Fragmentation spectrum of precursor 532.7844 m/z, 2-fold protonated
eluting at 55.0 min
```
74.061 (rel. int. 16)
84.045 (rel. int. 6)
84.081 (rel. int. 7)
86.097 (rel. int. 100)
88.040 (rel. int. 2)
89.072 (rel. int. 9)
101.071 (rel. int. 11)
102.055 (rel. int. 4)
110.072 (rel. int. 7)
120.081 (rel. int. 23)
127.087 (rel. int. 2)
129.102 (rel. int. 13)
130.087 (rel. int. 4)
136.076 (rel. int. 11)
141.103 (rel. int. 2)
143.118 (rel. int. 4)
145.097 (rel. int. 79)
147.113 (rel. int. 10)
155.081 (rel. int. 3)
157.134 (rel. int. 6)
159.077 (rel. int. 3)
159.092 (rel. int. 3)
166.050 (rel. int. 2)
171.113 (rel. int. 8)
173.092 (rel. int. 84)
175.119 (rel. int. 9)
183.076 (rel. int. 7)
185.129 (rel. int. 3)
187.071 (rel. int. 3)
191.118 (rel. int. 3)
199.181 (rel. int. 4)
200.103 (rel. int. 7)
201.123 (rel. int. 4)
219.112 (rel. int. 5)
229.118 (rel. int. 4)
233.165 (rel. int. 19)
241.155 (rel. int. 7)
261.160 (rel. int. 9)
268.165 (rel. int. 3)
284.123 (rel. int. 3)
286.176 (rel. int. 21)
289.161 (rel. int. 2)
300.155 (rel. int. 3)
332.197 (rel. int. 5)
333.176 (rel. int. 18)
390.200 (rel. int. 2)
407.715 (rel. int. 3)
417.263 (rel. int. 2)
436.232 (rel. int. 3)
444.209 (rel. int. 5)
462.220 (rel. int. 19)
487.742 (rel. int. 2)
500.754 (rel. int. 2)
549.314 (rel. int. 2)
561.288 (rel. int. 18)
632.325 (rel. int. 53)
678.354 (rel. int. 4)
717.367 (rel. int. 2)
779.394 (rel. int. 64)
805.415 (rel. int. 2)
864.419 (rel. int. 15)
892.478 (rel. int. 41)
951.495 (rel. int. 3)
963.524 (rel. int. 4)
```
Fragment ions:
74.061: a1
84.045: immonium E-H2O
84.081: immonium K-NH3
86.097: immonium L/I
102.055: immonium E
120.081: immonium F
129.102: y1-H2O
130.087: y1-NH3
143.118: internal AV-CO
145.097: a2
147.113: y1
155.081: b2-H2O
157.134: internal AL-CO
159.077: internal EG-CO
171.113: internal AV
173.092: b2
185.129: internal AL
187.071: internal EG
191.118: internal FA-CO
201.123: internal VE-CO
219.112: internal FA
229.118: internal VE
233.165: internal LF-CO
261.160: internal LF
268.165: b3-H2O
286.176: b3
300.155: internal AVE
332.197: internal ALF
333.176: y3
390.200: y7++
444.209: y4-H2O
462.220: y4
561.288: y5
632.325: y6
779.394: y7
892.478: y8
Call: TALFAVEGEK (very strong, 99%)
Chemical formula: C48H77N11O16 | Calculated mass: 1063.5550 Da | Precursor mass error: -0.7 ppm | Cleavages seen: 7 of 9 | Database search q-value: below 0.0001 | Observed mass: 1063.554 Da | Residues whose order the peaks leave open: T1-A2, G8-E9

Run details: The sample originates from Methylocystis hydrogenophila. Proteolysis: trypsin. The data come from Q Exactive.